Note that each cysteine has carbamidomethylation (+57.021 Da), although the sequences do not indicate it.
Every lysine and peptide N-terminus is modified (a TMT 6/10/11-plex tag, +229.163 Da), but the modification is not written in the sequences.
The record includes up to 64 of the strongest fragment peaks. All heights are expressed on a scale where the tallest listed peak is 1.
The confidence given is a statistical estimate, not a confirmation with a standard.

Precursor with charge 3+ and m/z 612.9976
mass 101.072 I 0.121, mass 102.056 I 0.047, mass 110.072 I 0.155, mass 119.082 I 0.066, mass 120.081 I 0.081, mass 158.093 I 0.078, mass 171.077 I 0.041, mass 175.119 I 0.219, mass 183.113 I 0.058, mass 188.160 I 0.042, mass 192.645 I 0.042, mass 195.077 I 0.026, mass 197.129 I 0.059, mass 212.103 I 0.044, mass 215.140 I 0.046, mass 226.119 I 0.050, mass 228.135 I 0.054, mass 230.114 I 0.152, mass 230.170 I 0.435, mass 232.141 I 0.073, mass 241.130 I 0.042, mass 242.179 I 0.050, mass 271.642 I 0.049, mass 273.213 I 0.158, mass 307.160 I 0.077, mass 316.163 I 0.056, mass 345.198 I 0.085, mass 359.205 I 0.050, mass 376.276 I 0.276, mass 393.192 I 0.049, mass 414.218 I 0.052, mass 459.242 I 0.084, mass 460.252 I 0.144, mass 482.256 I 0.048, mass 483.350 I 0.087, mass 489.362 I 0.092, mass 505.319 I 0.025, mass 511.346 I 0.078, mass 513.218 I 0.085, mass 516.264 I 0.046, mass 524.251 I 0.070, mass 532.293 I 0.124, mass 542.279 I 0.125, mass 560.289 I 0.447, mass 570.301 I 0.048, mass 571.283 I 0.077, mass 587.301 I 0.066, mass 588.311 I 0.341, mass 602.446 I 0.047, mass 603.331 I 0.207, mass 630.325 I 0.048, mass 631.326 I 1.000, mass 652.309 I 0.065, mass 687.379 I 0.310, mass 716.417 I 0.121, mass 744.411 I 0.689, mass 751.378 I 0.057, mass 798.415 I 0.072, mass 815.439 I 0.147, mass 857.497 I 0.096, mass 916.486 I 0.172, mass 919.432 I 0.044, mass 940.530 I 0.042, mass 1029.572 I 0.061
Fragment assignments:
175.119 → y1 +R
212.103 → y3²⁺ +TM[Oxidation]
524.251 → y4 +T
652.309 → y5 +Q
751.378 → y6 +V
460.252 → y12³⁺
345.198 → b1 +D
459.242 → b2 +N
560.289 → b3 +T
631.326 → b4 +A
744.411 → b5 +L
857.497 → b6 +L
158.093 → y1-NH3
359.205 → y3-CH4SO
588.311 → y5-CH4SO
687.379 → y6-CH4SO
815.439 → y7-CH4SO
916.486 → y8-CH4SO
1029.572 → y9-CH4SO
542.279 → b3-H2O
940.530 → b7-H2O
532.293 → a3
603.331 → a4
716.417 → a5
197.129 → internal-LT-H2O
215.140 → internal-LT
228.135 → internal-QV
230.114 → internal-TQ
101.072 → Imm-Q
230.170 → tag ion
Call: DNTALLTQVQTTM[Oxidation]R, 0.99
Modifications: oxidation on M13
Molecular formula: C73[13C]4H134N21[15N]O27S
Theoretical neutral mass: 1835.9614 Da
Matched intensity: 71%
Bond coverage: 11 of 13
Organism: Mus musculus
Order not fixed by the main ion series: T7-Q8, T12-M13

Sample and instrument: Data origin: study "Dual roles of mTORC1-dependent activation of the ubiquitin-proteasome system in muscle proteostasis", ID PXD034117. The material is from Mus musculus. The sample: material: skeletal muscle. The proteins were cleaved with trypsin. Instrument used: Q Exactive HF.